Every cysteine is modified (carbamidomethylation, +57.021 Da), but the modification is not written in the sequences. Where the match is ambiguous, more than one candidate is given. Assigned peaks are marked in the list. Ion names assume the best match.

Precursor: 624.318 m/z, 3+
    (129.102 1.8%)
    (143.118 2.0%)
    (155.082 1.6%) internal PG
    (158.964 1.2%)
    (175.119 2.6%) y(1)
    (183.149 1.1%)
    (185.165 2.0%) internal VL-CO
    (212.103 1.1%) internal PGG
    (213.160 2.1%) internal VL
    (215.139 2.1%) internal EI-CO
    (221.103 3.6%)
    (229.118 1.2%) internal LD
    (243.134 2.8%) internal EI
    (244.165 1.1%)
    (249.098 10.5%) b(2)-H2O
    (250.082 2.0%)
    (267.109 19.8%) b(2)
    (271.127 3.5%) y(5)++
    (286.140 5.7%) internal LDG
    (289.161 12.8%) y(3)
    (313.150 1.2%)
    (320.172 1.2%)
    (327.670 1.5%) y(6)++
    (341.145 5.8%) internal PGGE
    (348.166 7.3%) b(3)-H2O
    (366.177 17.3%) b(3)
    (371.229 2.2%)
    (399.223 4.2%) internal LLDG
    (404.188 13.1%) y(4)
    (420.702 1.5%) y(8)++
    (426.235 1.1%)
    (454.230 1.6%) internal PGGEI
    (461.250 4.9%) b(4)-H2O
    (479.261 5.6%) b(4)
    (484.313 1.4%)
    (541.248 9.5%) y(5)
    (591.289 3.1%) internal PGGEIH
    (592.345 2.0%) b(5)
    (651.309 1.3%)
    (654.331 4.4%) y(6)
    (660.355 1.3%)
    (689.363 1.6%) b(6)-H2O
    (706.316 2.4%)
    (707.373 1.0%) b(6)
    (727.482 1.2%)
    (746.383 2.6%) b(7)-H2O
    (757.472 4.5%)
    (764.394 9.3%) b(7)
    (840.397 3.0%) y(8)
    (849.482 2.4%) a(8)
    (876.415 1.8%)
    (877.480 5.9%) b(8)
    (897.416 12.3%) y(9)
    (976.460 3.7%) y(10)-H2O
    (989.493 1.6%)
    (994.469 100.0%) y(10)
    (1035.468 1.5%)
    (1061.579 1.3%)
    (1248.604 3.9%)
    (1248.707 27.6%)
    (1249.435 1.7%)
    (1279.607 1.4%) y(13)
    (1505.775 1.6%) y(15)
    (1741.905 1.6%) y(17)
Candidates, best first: {"EHVLLDGIPGGEIHN(deam)GGR": "confident"}
PTMs: deamidation on N15
Theoretical neutral mass: 1869.9333 Da
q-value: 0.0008
Order not shown by the fragments: G11-E12

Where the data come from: Sample from Candidatus Nitrosocaldus cavascurensis. Sample details: material: cell membrane fraction; medium: freshwater medium with 1 mM ammonium chloride and 1 mM pyruvate; setting: bioreactor batch culture at 68 °C, pH 7.0; extract: n-dodecyl-beta-D-maltoside solubilized membrane proteins, blue-native PAGE gel bands. Digest: trypsin. Recorded on Q Exactive HF. Fragment m/z values are singly charged equivalents where a charge could be assigned, and as recorded otherwise.